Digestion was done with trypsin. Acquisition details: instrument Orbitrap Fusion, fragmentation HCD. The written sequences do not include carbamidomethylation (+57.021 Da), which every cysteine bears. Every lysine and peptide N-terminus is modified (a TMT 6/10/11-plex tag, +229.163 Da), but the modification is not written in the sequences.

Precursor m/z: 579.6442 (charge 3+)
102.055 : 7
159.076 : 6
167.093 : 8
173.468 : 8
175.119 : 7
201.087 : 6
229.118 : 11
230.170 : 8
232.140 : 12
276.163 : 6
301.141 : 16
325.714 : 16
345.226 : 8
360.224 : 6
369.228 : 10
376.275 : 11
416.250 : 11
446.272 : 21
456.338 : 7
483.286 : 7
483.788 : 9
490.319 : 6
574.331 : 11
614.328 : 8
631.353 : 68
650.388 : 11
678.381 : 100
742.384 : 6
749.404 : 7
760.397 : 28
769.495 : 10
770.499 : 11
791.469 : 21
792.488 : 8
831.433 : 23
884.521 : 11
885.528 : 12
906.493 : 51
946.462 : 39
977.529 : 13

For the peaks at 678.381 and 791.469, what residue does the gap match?
A gap of 113.088 fits leucine or isoleucine (L/I), residue mass 113.084.

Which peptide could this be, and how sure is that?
{"WYVIDAEGQTLGR": "99%"}

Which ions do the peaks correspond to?
678.381 b3
631.353 y6
906.493 b5
946.462 y9
760.397 y7
831.433 y8
446.272 y4
791.469 b4
977.529 b6
232.140 y2
416.250 b1
229.118 int(ID)
574.331 y5
650.388 a3
230.170 tag ion
614.328 y6-NH3
345.226 y3
175.119 y1
102.055 imm E
742.384 y7-H2O
201.087 int(AE)